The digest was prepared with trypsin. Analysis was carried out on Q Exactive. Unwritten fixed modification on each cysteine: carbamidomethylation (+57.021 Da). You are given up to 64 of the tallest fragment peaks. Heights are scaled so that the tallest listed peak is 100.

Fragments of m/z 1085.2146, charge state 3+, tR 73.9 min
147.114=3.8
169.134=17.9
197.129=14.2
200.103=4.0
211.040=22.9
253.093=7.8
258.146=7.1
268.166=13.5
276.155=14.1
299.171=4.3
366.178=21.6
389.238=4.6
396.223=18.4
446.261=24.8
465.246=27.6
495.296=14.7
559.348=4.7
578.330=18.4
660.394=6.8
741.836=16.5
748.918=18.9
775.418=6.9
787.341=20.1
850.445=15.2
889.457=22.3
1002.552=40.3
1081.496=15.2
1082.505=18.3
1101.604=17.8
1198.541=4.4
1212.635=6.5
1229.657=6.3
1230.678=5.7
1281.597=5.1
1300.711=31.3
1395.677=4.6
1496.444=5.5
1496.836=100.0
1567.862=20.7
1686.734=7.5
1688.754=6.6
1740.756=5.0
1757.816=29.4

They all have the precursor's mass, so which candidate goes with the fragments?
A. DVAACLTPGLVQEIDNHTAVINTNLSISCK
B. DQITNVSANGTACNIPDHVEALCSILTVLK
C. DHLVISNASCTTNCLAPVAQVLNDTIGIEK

C

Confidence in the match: 99%
Annotation:
1496.836	y(14)
1002.552	y(9)
1300.711	y(12)
1757.816	b(16)
465.246	b(4)
446.261	y(4)
889.457	y(8)
366.178	b(3)
1567.862	y(15)
787.341	b(14)++
748.918	y(14)++
578.330	b(5)
396.223	PVAQ internal
169.134	PV-CO internal
1101.604	y(10)
850.445	b(8)
495.296	PVAQV internal
197.129	PV internal
276.155	y(2)
268.166	APV internal
253.093	b(2)
1686.734	b(15)
258.146	y(2)-H2O
775.418	y(7)
660.394	y(6)
1212.635	y(11)-NH3
1229.657	y(11)
1281.597	b(12)-H2O
1740.756	b(16)-NH3
559.348	y(5)
1395.677	b(26)-H2O++
389.238	y(3)
1198.541	b(11)
299.171	VAQ internal
200.103	AQ internal
147.114	y(1)